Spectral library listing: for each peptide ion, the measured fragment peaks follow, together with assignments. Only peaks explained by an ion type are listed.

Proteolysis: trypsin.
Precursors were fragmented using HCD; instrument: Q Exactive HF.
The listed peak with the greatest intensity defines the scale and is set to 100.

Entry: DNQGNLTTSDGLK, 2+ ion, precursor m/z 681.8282
101.071	24	imm Q
129.103	12	y1-H2O
143.118	28	int GL-CO
147.113	26	y1
171.113	14	int GL
202.083	11	a2
212.067	11	b2-H2O
213.050	13	b2-NH3
230.077	40	b2
317.219	38	y3
341.108	21	b3-NH3
358.135	17	b3
398.131	6	b4-NH3
415.156	11	b4
432.245	12	y4
512.176	14	b5-NH3
519.277	29	y5
558.285	25	y11-H2O++
567.294	6	y11++
620.324	53	y6
625.259	11	b6-NH3
642.286	5	b6
721.371	100	y7
834.458	49	y8
948.497	39	y9
988.501	5	y10-NH3
1005.521	96	y10
1116.562	12	y11-NH3
1133.567	6	y11
1199.510	5	b12-NH3
Assignment confidence: 0.99

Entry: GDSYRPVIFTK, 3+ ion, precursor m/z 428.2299
120.081	79	imm F
129.103	100	y1-H2O
130.086	46	y1-NH3
136.076	26	imm Y
145.061	54	a2
147.113	67	y1
173.056	67	b2
248.161	64	y2
395.231	69	y3
407.206	21	int SYR
430.767	19	y7++
508.313	28	y4
512.301	60	y8++
555.821	99	y9++
704.437	11	y6
Assignment confidence: 0.99

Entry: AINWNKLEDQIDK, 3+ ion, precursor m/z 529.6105
129.103	23	y1-H2O
130.087	3	y1-NH3
147.113	19	y1
157.134	100	a2
159.092	4	imm W
185.128	19	b2
242.188	3	int KL
262.141	12	y2
273.136	19	int NW-CO
301.129	13	int NW
375.228	4	y3
415.175	3	int NWN
486.250	2	y4-NH3
503.282	11	y4
551.791	5	y9++
618.309	11	y5
644.835	10	y10++
693.346	4	y11-NH3++
701.849	37	y11++
747.356	13	y6
860.433	14	y7
988.531	4	y8
1102.570	13	y9
Assignment confidence: 0.99